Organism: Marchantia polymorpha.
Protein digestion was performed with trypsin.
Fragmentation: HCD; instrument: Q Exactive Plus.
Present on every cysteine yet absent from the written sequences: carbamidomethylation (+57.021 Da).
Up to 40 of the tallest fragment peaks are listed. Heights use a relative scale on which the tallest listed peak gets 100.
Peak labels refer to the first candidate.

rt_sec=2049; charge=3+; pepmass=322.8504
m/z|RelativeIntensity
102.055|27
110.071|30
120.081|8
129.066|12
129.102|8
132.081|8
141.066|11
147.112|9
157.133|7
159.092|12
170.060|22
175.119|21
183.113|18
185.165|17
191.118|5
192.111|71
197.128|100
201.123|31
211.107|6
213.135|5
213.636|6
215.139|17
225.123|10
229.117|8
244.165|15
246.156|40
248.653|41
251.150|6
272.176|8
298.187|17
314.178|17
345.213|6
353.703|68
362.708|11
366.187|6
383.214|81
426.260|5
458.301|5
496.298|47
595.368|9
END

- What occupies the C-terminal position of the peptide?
  The residue is arginine (R).

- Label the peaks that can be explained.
  175.12	y1
246.16	y2
383.21	y3
192.11	y3++
496.30	y4
248.65	y4++
595.37	y5
298.19	y5++
362.71	y6++
366.19	y3-NH3
353.70	y6-H2O++
225.12	b2-H2O
102.06	a1
215.14	a2
201.12	internal EV-CO
211.11	internal EV-H2O
229.12	internal EV
251.15	internal IH
110.07	immonium H

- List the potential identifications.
  #1 ELEVIHAR (very high)

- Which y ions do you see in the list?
  y1, y2, y3, y4, y5 and y6.